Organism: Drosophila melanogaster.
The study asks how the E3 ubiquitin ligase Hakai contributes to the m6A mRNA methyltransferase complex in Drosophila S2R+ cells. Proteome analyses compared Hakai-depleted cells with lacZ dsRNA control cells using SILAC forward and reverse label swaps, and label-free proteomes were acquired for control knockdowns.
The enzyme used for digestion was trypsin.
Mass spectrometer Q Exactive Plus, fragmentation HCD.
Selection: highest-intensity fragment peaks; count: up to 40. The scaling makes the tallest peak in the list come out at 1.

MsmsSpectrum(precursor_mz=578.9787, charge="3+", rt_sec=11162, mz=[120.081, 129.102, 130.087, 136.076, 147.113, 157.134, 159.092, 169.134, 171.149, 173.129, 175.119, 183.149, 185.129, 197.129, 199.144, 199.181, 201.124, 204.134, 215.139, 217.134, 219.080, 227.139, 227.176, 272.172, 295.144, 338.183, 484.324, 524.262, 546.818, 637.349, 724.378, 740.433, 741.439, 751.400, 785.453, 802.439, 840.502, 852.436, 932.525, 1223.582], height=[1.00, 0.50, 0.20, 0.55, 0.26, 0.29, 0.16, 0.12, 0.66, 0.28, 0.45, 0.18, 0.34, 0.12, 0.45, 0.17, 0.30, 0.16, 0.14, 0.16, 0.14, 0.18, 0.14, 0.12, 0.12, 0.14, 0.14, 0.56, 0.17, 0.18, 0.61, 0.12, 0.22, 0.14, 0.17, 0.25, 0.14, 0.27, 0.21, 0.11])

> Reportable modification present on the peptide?
The answer is no.

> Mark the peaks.
136.076 imm. Y | 159.092 imm. W | 171.149 a2 | 175.119 y1 | 199.144 b2 | 338.183 y2 | 524.262 y3 | 637.349 y4 | 724.378 y5 | 852.436 y6 | 1223.582 y10

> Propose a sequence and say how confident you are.
  VVSLLADNAQSIWYR | secure, 99%

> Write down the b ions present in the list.
b2.